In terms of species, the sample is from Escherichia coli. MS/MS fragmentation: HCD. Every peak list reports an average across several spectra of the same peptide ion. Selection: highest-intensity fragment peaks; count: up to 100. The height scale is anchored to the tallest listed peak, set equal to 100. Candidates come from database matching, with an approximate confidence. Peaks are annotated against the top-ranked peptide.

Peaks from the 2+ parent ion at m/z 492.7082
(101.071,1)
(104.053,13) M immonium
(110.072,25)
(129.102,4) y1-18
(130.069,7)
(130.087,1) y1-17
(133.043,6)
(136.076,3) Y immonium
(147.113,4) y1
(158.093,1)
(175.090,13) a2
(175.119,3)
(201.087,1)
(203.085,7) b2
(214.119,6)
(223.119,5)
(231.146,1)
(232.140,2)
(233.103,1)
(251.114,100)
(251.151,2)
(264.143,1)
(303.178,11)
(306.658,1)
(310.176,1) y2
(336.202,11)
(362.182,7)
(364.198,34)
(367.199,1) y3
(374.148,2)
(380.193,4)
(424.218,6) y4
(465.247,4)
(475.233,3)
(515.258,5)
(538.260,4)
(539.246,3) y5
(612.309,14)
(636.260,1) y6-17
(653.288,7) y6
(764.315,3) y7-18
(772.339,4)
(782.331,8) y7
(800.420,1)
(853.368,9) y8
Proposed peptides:
1. MAENN[+0.9840]GGYK	very likely, 85%
2. MAEN[+0.9840]NGGYK	long shot, 10%
PTMs: deamidation on N5
Molecular formula: C40H61N11O16S
Intensity explained: 24%
From protein: Fructose-bisphosphate aldolase class 1 (fbaB, P0A991)
Location: 240-248
Taxon: Escherichia coli
Stretches of unproven order: none